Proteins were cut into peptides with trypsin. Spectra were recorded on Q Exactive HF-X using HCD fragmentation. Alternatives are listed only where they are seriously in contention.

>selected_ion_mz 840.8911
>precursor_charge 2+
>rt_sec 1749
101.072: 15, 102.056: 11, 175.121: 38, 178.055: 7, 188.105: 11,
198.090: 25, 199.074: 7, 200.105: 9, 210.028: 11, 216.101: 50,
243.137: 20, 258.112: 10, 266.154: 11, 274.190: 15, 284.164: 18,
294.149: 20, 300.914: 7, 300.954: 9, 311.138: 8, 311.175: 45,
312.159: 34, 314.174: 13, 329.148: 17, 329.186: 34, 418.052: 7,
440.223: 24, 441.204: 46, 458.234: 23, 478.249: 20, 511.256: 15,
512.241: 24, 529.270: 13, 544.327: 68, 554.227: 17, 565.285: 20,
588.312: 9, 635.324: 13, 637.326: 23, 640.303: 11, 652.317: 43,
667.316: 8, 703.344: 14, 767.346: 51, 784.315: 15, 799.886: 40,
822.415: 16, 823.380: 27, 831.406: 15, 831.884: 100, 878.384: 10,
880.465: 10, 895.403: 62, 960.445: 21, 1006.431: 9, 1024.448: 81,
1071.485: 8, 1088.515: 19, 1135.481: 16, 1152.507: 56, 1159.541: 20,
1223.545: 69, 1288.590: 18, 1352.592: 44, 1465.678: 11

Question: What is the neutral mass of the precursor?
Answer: A neutral mass of 1679.768 Da follows from (m/z − 1.00728) × 2.

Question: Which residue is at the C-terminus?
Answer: R, that is, arginine.

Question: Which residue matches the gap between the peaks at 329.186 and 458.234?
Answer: The distance between the peaks is 129.048, which fits the residue mass of glutamate (E), 129.043.

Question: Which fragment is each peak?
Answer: 831.88 precursor-H2O++ | 1024.45 y9 | 1223.55 y11 | 895.40 y8 | 1152.51 y10 | 767.35 y7 | 216.10 b2 | 441.20 b4-NH3 | 311.18 b3-H2O | 1352.59 y12 | 652.32 y6 | 175.12 y1 | 329.19 b3 | 312.16 b3-NH3 | 198.09 b2-H2O | 512.24 b5-NH3 | 440.22 b4-H2O | 458.23 b4 | 960.45 y9-CH4SO | 243.14 internal IE | 565.29 y5 | 478.25 y4 | 1088.52 y10-CH4SO | 1288.59 y12-CH4SO | 329.15 internal EAQ | 1135.48 y10-NH3 | 511.26 b5-H2O | 101.07 a1 | 831.41 y8-CH4SO | 274.19 y2 | 703.34 y7-CH4SO | 529.27 b5 | 314.17 internal IEA | 1465.68 y13 | 102.06 immonium E | 188.11 a2 | 640.30 b6-NH3 | 878.38 y8-NH3 | 258.11 internal QE | 200.11 internal AQ | 1006.43 y9-H2O | 311.14 internal EAQ-H2O | 199.07 b2-NH3

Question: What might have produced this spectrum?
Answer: QSIEAQEQDSSGM[Oxidation]VR, 99%

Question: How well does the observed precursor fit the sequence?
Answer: Error in ppm: +15.2 (calculated m/z 840.8783).

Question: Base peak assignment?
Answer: m/z 831.884 corresponds to precursor-H2O++, i.e. the whole peptide after loss of water.